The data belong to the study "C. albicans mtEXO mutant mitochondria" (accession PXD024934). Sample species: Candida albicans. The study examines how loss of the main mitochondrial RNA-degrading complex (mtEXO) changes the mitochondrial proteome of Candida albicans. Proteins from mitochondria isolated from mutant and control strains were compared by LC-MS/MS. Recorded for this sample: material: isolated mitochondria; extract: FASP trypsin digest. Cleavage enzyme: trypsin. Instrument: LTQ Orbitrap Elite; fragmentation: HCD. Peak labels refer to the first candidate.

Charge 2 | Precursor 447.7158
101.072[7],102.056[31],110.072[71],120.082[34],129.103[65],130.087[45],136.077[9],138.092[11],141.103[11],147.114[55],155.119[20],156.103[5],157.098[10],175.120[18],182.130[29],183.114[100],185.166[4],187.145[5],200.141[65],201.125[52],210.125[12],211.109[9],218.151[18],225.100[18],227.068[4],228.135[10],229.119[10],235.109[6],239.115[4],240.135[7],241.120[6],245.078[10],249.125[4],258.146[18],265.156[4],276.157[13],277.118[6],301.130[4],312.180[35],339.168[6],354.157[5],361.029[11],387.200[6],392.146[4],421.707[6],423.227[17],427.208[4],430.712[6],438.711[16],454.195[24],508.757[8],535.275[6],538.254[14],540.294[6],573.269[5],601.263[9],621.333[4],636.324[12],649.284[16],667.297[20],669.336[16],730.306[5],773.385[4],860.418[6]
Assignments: 147.114: y1 +K, 276.157: y2 +E, 423.227: y3 +F, 538.254: y4 +D, 667.297: y5 +E, 228.135: b2 +QV, 129.103: y1-H2O, 130.087: y1-NH3, 258.146: y2-H2O, 649.284: y5-H2O, 210.125: b2-H2O, 211.109: b2-NH3, 339.168: b3-H2O, 454.195: b4-H2O, 601.263: b5-H2O, 730.306: b6-H2O, 101.072: a1, 200.141: a2, 438.711: prec-H2O++, 392.146: int. EDF, 102.056: imm(E), 120.082: imm(F)
Putative peptide: QVEDFEK (very strong, 99%)
Elemental formula: C39H59N9O15; Calculated monoisotopic mass: 893.4131 Da; Intensity explained: 46%; Protein match: Small ribosomal subunit protein uS4m (CAALFM_CR04140WA, Q5A6Q6); Position in protein: 213-219; Species: Candida albicans